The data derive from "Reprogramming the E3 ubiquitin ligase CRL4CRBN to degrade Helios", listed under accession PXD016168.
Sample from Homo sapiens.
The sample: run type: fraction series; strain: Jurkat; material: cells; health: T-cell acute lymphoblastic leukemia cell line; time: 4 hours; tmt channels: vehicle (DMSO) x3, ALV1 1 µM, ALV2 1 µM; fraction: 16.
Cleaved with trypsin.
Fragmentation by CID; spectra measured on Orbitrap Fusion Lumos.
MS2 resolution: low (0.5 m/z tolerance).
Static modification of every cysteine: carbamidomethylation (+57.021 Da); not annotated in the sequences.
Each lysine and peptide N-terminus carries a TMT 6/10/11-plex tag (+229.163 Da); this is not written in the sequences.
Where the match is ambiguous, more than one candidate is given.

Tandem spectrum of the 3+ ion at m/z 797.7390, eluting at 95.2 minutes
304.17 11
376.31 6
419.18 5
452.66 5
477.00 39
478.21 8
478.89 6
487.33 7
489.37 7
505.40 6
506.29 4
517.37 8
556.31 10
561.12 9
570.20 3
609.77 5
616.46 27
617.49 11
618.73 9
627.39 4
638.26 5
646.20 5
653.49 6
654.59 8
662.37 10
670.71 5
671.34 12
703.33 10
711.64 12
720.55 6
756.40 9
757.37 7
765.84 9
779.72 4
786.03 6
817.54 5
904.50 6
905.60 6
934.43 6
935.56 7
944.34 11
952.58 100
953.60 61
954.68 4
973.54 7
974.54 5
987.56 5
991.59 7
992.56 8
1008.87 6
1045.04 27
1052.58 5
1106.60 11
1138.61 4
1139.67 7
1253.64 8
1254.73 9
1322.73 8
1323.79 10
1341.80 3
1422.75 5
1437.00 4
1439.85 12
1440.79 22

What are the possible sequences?
SSIVSNSSFDSVPVSLHDER
Match confidence: high, 99%
Other possibilities: none

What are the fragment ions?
[(304.17, "y2"), (419.18, "y3"), (556.31, "y4"), (756.40, "y6"), (952.58, "y8"), (477.00, "y8(2+)"), (517.37, "b3"), (616.46, "b4"), (703.33, "b5"), (817.54, "b6"), (904.50, "b7"), (991.59, "b8"), (1439.85, "b12"), (720.55, "b12(2+)"), (934.43, "y8-18"), (935.56, "y8-17"), (973.54, "b8-18"), (1322.73, "b11-18"), (1422.75, "b12-17"), (711.64, "b12-18(2+)"), (376.31, "a2"), (489.37, "a3"), (617.49, "b4 isotope"), (953.60, "y8 isotope")]

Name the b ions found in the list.
b3, b4, b5, b6, b7, b8 and b12.

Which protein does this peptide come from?
Rap guanine nucleotide exchange factor 2 (RAPGEF2, Q9Y4G8), residues 1152 to 1171.